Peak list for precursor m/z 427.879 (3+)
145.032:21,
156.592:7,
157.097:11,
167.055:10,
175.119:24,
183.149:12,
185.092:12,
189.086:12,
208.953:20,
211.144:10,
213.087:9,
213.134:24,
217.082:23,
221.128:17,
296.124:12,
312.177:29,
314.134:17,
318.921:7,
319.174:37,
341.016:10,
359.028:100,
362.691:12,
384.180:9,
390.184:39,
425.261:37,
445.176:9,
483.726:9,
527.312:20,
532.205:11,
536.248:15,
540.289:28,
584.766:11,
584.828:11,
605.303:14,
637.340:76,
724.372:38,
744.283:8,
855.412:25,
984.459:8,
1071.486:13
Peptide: LPSEMSPDLHR - high
PTMs: none; Formula: C54H88N16O18S; Theoretical neutral mass: 1280.6183 Da; Matched intensity: 68%; Backbone bonds with an ion: 10 of 10; From protein: Dexamethasone-induced Ras-related protein 1 (RASD1, Q9Y272); Position in protein: 197-207; Species: Homo sapiens; Neutral mass: 1280.615 Da; Order not fixed by the main ion series: none
Ion assignments: y2++ 156.592, PS-CO internal 157.097, y1+ 175.119, a2+ 183.149, PS internal 185.092, SE-CO internal 189.086, b2+ 211.144, PD internal 213.087, y3++ 213.134, SE internal 217.082, PSE-H2O internal 296.124, y2+ 312.177, PSE internal 314.134, y5++ 319.174, y6++ 362.691, y10+++ 390.184, y3+ 425.261, PSEM internal 445.176, y8-H2O++ 483.726, PSEMS internal 532.205, y9++ 536.248, y4+ 540.289, y5+ 637.340, y6+ 724.372, y7+ 855.412, y8+ 984.459, y9+ 1071.486

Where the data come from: Material from Homo sapiens was analysed. Proteins were subjected to digestion with trypsin. Fragmentation technique: HCD.